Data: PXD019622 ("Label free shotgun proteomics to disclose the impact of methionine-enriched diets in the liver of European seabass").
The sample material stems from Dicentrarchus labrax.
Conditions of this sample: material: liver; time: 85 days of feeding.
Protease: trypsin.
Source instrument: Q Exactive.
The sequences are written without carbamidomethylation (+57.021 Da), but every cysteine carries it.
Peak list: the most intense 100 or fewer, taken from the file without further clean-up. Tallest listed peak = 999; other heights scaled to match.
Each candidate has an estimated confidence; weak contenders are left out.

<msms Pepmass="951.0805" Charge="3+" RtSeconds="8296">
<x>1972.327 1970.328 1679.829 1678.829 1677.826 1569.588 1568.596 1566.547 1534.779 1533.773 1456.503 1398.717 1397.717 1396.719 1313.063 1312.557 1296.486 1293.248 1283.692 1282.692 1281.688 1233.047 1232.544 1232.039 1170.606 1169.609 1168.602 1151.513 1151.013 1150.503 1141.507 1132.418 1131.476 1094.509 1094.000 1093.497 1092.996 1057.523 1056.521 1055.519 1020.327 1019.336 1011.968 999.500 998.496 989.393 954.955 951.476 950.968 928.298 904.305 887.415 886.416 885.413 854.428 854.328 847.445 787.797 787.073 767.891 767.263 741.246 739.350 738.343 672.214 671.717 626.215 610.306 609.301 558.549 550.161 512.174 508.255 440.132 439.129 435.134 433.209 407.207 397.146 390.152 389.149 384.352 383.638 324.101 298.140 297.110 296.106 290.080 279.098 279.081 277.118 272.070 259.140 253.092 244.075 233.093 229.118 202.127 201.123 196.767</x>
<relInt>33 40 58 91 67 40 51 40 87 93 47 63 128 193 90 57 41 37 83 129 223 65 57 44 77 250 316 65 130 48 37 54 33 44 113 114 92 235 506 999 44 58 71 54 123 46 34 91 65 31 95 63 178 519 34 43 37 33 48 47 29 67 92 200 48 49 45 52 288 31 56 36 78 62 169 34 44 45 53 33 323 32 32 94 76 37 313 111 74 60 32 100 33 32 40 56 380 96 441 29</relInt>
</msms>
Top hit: VECYDYDNDGSHDLIGIFETTMTR
Posterior probability: 0.99
Modified residues: only the fixed ones; Error: +2.9 ppm; Intensity explained: 80%; Cleavages seen: 16 of 23; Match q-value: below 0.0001; Observed mass: 2850.220 Da; Order not fixed by the main ion series: V1-E2, Y6-D9, G10-S11, M22-R24
Peak assignments:
201.123	a2
202.127	a2 isotope
229.118	b2
253.092	int(HD)
259.140	y2-17
272.070	int(EC-18)
277.118	int(FE)
279.098	int(YD)
290.080	int(EC)
296.106	int(CY-28)
297.110	int(CY-28) isotope
324.101	int(CY)
389.149	b3
390.152	b3 isotope
397.146	int(DGSH)
407.207	y3
439.129	int(CYD)
440.132	int(CYD) isotope
508.255	y4
609.301	y5
610.306	y5 isotope
738.343	y6
739.350	y6 isotope
885.413	y7
886.416	y7 isotope
887.415	y7 2nd isotope
998.496	y8
999.500	y8 isotope
1055.519	y9
1056.521	y9 isotope
1057.523	y9 2nd isotope
1092.996	y19^2+
1093.497	y19^2+ isotope
1094.000	y19^2+ 2nd isotope
1094.509	y19^2+ 3rd isotope
1141.507	y20-18^2+
1150.503	y20^2+
1151.013	y20^2+ isotope
1151.513	y20^2+ 2nd isotope
1168.602	y10
1169.609	y10 isotope
1170.606	y10 2nd isotope
1232.039	y21^2+
1232.544	y21^2+ isotope
1233.047	y21^2+ 2nd isotope
1281.688	y11
1282.692	y11 isotope
1283.692	y11 2nd isotope
1396.719	y12
1397.717	y12 isotope
1398.717	y12 2nd isotope
1533.773	y13
1534.779	y13 isotope
1677.826	y15
1678.829	y15 isotope
1679.829	y15 2nd isotope